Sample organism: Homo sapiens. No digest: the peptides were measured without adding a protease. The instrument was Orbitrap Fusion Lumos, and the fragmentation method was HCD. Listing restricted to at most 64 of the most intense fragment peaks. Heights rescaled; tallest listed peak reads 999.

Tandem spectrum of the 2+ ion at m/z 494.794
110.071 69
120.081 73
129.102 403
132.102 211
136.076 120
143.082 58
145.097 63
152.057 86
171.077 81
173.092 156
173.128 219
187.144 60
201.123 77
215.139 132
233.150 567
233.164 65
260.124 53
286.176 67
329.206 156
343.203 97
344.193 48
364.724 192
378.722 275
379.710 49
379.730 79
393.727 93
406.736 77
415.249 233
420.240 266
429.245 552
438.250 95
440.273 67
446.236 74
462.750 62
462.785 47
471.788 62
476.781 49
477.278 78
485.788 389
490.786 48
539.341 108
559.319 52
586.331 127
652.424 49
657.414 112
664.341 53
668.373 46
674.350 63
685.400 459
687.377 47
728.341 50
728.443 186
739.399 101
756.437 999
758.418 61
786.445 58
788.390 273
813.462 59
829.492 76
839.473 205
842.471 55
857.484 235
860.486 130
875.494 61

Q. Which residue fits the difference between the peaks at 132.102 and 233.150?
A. It works out to 101.048, which fits threonine (T) (residue mass 101.048).

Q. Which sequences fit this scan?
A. KTREAVATL
Conf.: high

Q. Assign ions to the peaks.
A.
b7	756.437
y2	233.150
b8(2+)	429.245
b6	685.400
parent-H2O(2+)	485.788
b7(2+)	378.722
b8-H2O(2+)	420.240
b8	857.484
y1	132.102
b8-H2O	839.473
a7	728.443
int AT	173.092
y2-H2O	215.139
y8	860.486
b5	586.331
b6(2+)	343.203
a8	829.492
y3-H2O	286.176
int AT-CO	145.097
y8-H2O	842.471
b6-NH3	668.373

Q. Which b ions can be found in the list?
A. b5, b6, b7 and b8.

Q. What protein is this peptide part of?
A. Cohesin subunit SA-1 (STAG1, Q8WVM7), residues 969 to 977.